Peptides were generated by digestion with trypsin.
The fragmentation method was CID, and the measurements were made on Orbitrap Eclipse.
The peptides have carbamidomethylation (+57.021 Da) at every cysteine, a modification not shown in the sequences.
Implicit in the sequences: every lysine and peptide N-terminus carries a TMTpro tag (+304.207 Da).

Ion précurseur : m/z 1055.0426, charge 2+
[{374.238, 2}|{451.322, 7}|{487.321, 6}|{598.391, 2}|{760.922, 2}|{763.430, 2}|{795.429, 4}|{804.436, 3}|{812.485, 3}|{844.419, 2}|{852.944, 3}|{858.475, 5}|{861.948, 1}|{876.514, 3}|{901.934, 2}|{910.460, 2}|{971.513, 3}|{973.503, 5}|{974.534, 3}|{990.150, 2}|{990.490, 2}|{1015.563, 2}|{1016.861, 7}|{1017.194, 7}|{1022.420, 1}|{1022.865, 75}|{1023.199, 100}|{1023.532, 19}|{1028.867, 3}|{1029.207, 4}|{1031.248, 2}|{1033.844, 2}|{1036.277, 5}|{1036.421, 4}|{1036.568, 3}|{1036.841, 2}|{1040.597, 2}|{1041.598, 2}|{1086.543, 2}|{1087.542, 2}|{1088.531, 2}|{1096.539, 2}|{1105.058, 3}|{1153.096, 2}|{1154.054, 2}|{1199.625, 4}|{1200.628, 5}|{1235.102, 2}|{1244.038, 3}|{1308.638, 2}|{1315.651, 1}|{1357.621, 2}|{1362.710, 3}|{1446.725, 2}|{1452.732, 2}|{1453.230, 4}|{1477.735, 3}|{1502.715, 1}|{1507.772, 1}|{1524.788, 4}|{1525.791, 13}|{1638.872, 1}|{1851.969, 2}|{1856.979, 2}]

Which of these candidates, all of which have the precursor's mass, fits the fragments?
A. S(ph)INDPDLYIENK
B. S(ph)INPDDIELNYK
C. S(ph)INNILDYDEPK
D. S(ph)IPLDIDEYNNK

D, sequence S(ph)IPLDIDEYNNK. b and y ions matched: 2 for A, 2 for B, 2 for C and 8 for D.

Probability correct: 0.99
Fragment ions:
ion	m/z
y_1 +K	451.322
y_5	971.513
y_6 +D	1086.543
y_7 +I	1199.625
y_10 +PLD	1524.788
b_4	795.429
b_5 +D	910.460
b_6 +I	1023.532
y_10-NH3	1507.772
b_2-H3PO4	487.321
b_5-H3PO4	812.485
b_7-H3PO4	1040.597
b_7-H3PO4 13C	1041.598
y_6 13C	1087.542
y_7 13C	1200.628